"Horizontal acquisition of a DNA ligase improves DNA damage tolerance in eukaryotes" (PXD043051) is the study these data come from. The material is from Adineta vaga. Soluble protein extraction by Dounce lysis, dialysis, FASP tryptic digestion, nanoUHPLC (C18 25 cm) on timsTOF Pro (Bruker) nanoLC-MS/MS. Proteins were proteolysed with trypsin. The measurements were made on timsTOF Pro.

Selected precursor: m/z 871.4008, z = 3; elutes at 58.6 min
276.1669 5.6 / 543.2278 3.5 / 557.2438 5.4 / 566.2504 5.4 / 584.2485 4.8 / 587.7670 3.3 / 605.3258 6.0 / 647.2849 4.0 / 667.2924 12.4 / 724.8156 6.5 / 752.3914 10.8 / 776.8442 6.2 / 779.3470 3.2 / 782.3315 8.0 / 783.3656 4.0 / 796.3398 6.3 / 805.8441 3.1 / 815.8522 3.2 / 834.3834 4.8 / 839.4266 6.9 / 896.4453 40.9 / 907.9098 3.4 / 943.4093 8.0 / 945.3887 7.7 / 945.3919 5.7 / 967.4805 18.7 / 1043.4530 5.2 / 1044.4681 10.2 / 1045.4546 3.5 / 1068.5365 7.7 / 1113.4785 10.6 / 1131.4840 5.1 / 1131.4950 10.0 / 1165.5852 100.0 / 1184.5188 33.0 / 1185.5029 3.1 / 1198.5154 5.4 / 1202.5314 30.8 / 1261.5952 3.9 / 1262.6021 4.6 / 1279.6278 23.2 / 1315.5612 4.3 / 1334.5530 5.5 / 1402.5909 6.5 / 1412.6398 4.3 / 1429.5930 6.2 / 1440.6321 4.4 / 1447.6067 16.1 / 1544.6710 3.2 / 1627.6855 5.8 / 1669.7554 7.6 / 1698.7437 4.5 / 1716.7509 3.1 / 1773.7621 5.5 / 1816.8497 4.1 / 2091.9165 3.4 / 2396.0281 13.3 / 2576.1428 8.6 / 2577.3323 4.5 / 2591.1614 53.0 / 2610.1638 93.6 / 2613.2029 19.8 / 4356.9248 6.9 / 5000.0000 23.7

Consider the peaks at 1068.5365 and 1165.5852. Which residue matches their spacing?
The residue matching the gap of 97.0487 is proline (P), residue mass 97.0528.

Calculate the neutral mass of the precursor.
Computed: 2611.181 Da. Method: (m/z − 1.00728) × 3.

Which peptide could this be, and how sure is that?
#1 EIHNC(cam)QYVSAMNPTAGSFTIDTR, almost certain, 99%

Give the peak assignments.
y2	276.17
b9-H2O²⁺	557.24
b9²⁺	566.25
y5	605.33
b11²⁺	667.29
y6	752.39
b6	782.33
y7	839.43
y8	896.45
b7	945.39
y9	967.48
b8	1044.47
y10	1068.54
b9-H2O	1113.48
b9	1131.48
y11	1165.59
b10-H2O	1184.52
b10-NH3	1185.50
b10	1202.53
y12-H2O	1261.60
y12-NH3	1262.60
y12	1279.63
b11-H2O	1315.56
b12-H2O	1429.59
b12	1447.61
b13	1544.67
b14-H2O	1627.69
b15-H2O	1698.74
b15	1716.75
b16	1773.76
b19-NH3	2091.92

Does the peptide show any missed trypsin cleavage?
No missed sites.

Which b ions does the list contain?
b6, b7, b8, b9, b10, b11, b12, b13, b15 and b16.

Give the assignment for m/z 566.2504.
It is b9²⁺ at m/z 566.2504: the first 9 residues (EIHNCQYVS), charge 2+.